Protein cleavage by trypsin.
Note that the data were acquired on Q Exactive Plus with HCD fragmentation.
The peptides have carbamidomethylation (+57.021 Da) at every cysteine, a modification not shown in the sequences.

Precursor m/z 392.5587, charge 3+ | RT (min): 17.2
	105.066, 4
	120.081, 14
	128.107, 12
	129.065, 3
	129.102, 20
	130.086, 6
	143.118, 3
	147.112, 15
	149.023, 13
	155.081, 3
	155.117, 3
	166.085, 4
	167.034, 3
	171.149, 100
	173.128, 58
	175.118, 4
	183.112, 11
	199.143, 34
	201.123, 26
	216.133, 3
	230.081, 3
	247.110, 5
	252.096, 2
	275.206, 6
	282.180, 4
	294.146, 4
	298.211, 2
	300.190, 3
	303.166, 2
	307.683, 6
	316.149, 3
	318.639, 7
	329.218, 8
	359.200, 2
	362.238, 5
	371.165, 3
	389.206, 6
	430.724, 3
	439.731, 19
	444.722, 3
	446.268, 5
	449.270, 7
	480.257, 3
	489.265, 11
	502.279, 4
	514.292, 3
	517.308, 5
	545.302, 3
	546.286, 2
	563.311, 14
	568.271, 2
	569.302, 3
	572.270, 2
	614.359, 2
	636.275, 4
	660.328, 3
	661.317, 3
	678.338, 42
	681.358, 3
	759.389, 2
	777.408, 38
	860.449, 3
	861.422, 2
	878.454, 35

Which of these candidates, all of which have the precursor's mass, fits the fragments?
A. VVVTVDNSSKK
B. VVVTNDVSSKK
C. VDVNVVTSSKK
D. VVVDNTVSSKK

Candidate A: VVVTVDNSSKK. How many b and y ions match? 13 for A, 11 for B, 4 for C and 9 for D.

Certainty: 0.99
Peak assignments: y1-H2O (129.102) | y1-NH3 (130.086) | y1 (147.112) | a2 (171.149) | internal-VT-CO (173.128) | internal-VT-H2O (183.112) | b2 (199.143) | internal-VT (201.123) | y4-H2O^2 (216.133) | y2 (275.206) | internal-VVT-H2O (282.180) | b3 (298.211) | internal-VVT (300.190) | internal-SSK (303.166) | internal-TVD (316.149) | y3 (362.238) | y7^2 (389.206) | y8-H2O^2 (430.724) | y8^2 (439.731) | y4 (449.270) | y9-H2O^2 (480.257) | y9^2 (489.265) | y5-H2O (545.302) | y5-NH3 (546.286) | y5 (563.311) | y6-H2O (660.328) | y6-NH3 (661.317) | y6 (678.338) | y7-H2O (759.389) | y7 (777.408) | y8-H2O (860.449) | y8-NH3 (861.422) | y8 (878.454)